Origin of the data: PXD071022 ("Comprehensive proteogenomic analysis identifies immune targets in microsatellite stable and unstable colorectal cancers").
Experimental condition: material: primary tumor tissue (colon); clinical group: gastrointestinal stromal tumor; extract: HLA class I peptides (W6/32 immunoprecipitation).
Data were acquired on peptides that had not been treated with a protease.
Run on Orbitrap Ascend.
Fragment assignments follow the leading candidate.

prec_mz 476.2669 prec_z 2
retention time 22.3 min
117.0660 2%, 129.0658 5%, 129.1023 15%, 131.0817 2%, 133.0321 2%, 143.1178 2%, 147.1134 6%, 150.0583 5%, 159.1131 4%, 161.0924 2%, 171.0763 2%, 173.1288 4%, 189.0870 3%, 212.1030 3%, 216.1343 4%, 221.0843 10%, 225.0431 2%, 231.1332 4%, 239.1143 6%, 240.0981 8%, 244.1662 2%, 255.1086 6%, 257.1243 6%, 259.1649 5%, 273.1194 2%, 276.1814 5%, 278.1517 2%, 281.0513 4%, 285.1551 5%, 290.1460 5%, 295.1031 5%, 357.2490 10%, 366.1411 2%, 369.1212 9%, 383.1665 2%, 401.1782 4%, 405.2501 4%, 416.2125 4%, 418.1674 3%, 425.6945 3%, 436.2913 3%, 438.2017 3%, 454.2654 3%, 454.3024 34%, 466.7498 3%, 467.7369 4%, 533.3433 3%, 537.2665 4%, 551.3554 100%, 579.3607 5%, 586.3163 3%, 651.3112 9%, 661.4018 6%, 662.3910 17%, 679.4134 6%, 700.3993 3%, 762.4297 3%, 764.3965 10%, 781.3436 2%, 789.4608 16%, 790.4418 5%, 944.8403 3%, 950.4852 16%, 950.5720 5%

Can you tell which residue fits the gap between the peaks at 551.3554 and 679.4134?
With a residue mass of 128.0586, glutamine (Q) matches the gap of 128.0580.

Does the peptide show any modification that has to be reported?
None.

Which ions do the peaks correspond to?
244.1662 y2; 255.1086 b3-H2O; 273.1194 b3; 276.1814 y5^2; 357.2490 y3; 383.1665 b4-H2O; 401.1782 b4; 436.2913 y4-H2O; 454.3024 y4; 551.3554 y5; 662.3910 y6-NH3; 679.4134 y6

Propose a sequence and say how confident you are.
{"QSGQPPLKP": "99%"}

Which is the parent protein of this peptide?
Ubiquitin carboxyl-terminal hydrolase 31 (USP31, Q70CQ4), residues 250 to 258.

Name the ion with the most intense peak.
m/z 551.3554 represents y5, namely the last 5 residues (PPLKP), charge 1+.

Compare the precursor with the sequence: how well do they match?
Since the calculated m/z is 476.2665, the error works out to +0.8 ppm.

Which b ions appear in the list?
b3 and b4.